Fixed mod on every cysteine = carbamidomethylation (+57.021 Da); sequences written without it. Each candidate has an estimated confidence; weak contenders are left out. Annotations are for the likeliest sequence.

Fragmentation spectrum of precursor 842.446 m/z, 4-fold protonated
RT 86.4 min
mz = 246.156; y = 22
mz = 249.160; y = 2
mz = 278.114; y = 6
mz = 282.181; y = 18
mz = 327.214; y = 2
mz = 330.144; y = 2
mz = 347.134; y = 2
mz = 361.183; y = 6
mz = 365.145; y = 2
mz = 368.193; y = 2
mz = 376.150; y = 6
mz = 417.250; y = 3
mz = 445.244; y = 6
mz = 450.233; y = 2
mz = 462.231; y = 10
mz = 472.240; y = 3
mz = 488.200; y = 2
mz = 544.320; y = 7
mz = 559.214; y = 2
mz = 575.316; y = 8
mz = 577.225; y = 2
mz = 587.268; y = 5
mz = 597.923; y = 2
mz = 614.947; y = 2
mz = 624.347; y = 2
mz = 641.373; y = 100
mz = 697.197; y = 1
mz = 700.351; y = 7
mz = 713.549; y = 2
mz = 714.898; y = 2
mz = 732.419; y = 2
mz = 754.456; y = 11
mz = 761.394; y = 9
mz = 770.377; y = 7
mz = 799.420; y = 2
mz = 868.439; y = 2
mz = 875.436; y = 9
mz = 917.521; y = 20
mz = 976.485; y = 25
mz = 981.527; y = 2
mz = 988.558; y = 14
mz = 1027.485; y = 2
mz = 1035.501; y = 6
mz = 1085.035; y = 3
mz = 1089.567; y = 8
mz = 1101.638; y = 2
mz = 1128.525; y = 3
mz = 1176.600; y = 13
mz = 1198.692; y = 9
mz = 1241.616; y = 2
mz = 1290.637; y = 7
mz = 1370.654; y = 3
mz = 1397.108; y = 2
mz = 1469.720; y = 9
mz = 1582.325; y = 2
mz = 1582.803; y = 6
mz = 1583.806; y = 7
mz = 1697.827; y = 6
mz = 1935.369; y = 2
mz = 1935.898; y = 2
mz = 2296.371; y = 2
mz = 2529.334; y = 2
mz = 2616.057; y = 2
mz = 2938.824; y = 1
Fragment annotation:
544.320 → y5
641.373 → y6
754.456 → y7
917.521 → y8
988.558 → y9
1101.638 → y10
1198.692 → y11
327.214 → b3
770.377 → b8
1027.485 → b10
1128.525 → b11
1241.616 → b12
1370.654 → b13
1469.720 → b14
1582.803 → b15
1697.827 → b16
1035.501 → b19 2+
1085.035 → b20 2+
624.347 → y6-NH3
282.181 → int. PLA
368.193 → int. PGNV
445.244 → int. PLAY
472.240 → int. EQTL
488.200 → int. DKDE
1583.806 → b15 13C
Likeliest peptide: RAVEAGADEQTLEVIDKDEVPLAYLPGNVVR - 0.99
Mods: none; Monoisotopic mass: 3365.7467 Da; Matched intensity: 57%; Measured neutral mass: 3365.755 Da

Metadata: The proteins underwent trypsin digestion. Data acquired on Q Exactive.